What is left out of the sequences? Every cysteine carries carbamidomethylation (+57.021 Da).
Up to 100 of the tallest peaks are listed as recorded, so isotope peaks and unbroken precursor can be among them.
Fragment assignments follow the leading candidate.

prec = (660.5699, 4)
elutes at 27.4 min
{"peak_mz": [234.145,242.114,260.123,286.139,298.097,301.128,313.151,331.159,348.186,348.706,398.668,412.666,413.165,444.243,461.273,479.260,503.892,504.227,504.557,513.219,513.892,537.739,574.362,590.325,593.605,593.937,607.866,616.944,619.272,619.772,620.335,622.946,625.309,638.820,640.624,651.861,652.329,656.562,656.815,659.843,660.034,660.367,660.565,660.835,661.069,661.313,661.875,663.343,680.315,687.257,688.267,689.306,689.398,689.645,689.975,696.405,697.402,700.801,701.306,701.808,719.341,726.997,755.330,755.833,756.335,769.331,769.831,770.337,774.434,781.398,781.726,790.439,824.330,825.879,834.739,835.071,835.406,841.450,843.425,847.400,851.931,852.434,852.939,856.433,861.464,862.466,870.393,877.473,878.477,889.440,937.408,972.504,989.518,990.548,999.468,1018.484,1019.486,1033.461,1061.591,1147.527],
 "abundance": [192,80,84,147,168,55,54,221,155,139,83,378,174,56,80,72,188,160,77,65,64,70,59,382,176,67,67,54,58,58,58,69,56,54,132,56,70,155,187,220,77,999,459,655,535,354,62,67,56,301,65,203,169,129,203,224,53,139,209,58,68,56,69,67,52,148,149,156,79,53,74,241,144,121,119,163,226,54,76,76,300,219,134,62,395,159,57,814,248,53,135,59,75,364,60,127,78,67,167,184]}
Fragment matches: y2 +SK = 234.145; y3 +N = 348.186; y4 +L = 461.273; y5 +L = 574.362; y7 +AE = 774.434; y8 +S = 861.464; y9 +Q = 989.518; y11^2+ +HL = 620.335; y14^2+ +HYY = 851.931; y20^3+ = 781.398; y21^3+ +C = 834.739; b2 +HC = 298.097; b6 = 687.257; b7 +H = 824.330; b7^2+ = 412.666; b8 +I = 937.408; b9^2+ +H = 537.739; b10^2+ +Y = 619.272; b11^2+ +Y = 700.801; b12^2+ +H = 769.331; b12^3+ = 513.219; b13^2+ +L = 825.879; b14^3+ +Q = 593.605; b17^2+ +SAE = 1033.461; b17^3+ = 689.306; b18^3+ +L = 726.997; y3-NH3 = 331.159; y4-NH3 = 444.243; y9-NH3 = 972.504; y14-NH3^2+ = 843.425; p^4+ = 660.565; b7^2+ isotope = 413.165; b14^3+ isotope = 593.937; b10^2+ isotope = 619.772; b17^3+ isotope = 689.645; b17^3+ 2nd isotope = 689.975; b11^2+ isotope = 701.306; b11^2+ 2nd isotope = 701.808; b12^2+ isotope = 769.831; b12^2+ 2nd isotope = 770.337; y20^3+ isotope = 781.726; y21^3+ isotope = 835.071; y21^3+ 2nd isotope = 835.406; y14^2+ isotope = 852.434; y14^2+ 2nd isotope = 852.939; y8 isotope = 862.466
Candidate peptides: {"HCGFANHIHYYHLQSAELLNSK": "99%"}
Modified residues: only the fixed ones
Molecular formula: C118H171N35O33S
Mass error: +0.2 ppm
Bonds covered: 16 of 21
Source protein: BAR/IMD domain-containing adapter protein 2-like 1 (BAIAP2L1, Q9UHR4)
Species: Homo sapiens

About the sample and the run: The sample was sourced from Homo sapiens. Sample conditions: run type: fraction series; strain: Hep3B; material: cells; health: hepatocellular carcinoma; method: Q Exactive, data-dependent LC-MS/MS; fraction: fraction 14. Fragmentation by HCD.